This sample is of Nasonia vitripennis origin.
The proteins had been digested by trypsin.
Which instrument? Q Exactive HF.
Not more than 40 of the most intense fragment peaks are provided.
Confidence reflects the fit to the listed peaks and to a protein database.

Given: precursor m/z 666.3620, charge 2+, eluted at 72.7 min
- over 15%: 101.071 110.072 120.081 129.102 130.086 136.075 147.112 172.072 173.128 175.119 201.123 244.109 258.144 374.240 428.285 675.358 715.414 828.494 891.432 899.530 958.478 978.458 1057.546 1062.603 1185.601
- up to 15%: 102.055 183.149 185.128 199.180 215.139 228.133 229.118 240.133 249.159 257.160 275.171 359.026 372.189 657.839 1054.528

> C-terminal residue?
Lysine [K].

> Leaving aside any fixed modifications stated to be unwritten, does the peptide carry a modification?
Yes, this peptide carries cyclisation to pyroglutamate on the N-terminus.

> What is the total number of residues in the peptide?
11 amino acid residues.

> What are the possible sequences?
(pyro)-QFLFRPADVQK
Chance of being right: 99%

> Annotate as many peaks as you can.
immonium Q 101.07 | immonium F 120.08 | y1-H2O 129.10 | y1-NH3 130.09 | y1 147.11 | int. VQ 228.13 | y2-H2O 257.16 | y2-NH3 258.14 | y2 275.17 | b3 372.19 | y3 374.24 | precursor-NH3 2+ 657.84 | b5 675.36 | b8 958.48 | b9 1057.55 | b10 1185.60

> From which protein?
E1 ubiquitin-activating enzyme (A0A7M7T829), residues 512 to 522.

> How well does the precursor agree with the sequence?
The mass error is +4.6 ppm, as the calculated m/z is 666.3590.

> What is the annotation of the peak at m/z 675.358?
The peak at m/z 675.358 comes from b5, that is, the first 5 residues (QFLFR), charge 1+.